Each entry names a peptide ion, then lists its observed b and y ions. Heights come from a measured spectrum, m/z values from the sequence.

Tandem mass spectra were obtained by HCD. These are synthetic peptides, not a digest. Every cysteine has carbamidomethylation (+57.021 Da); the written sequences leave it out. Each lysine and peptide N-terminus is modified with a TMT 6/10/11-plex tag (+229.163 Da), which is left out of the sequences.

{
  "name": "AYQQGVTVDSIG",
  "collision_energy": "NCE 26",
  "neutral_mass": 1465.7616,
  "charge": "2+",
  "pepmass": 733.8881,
  "mz_array": [189.12, 276.16, 391.18, 464.27, 490.25, 591.30, 592.33, 720.39, 777.41, 876.48, 977.53, 1076.59, 1191.62, 1278.65],
  "intensity_array": [0.06, 0.02, 0.02, 0.03, 0.01, 0.03, 0.10, 0.20, 0.25, 1.00, 0.37, 0.19, 0.14, 0.19],
  "ann": ["y2", "y3", "y4", "b2", "y5", "y6", "b3", "b4", "b5", "b6", "b7", "b8", "b9", "b10"]
}

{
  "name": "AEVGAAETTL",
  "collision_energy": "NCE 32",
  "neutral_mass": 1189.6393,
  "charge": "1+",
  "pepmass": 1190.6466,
  "mz_array": [301.21, 430.25, 529.32, 586.34, 657.38, 728.41, 857.46, 958.50, 1059.55],
  "intensity_array": [0.24, 1.00, 0.57, 0.54, 0.87, 0.83, 0.90, 0.51, 0.14],
  "ann": ["b1", "b2", "b3", "b4", "b5", "b6", "b7", "b8", "b9"]
}

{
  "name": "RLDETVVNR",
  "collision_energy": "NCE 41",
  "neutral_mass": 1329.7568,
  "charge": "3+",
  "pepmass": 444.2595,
  "mz_array": [175.12, 193.64, 250.18, 289.16, 307.69, 372.22, 386.27, 388.23, 422.74, 472.27, 487.30, 499.36, 521.81, 588.35, 614.38, 717.39, 743.42, 832.42, 844.47, 943.54, 945.50],
  "intensity_array": [0.57, 0.28, 0.03, 0.18, 1.00, 0.23, 0.05, 0.52, 0.33, 0.15, 0.34, 0.03, 0.03, 0.29, 0.06, 0.18, 0.05, 0.07, 0.08, 0.04, 0.06],
  "ann": ["y1", "b1^2+", "b2^2+", "y2", "b3^2+", "b4^2+", "b1", "y3", "b5^2+", "b6^2+", "y4", "b2", "b7^2+", "y5", "b3", "y6", "b4", "y7", "b5", "b6", "y8"]
}

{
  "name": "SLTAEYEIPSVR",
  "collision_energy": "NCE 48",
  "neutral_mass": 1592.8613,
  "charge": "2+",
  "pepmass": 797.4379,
  "mz_array": [175.12, 274.19, 317.20, 361.22, 430.29, 458.27, 531.33, 571.36, 602.37, 700.40, 731.41, 863.46, 894.48, 1023.52, 1063.54, 1164.59, 1277.67],
  "intensity_array": [0.88, 0.13, 0.96, 0.05, 0.45, 0.49, 0.53, 0.37, 0.49, 0.03, 1.00, 0.10, 0.24, 0.15, 0.04, 0.04, 0.03],
  "ann": ["y1", "y2", "b1", "y3", "b2", "y4", "b3", "y5", "b4", "y6", "b5", "y7", "b6", "b7", "y9", "y10", "y11"]
}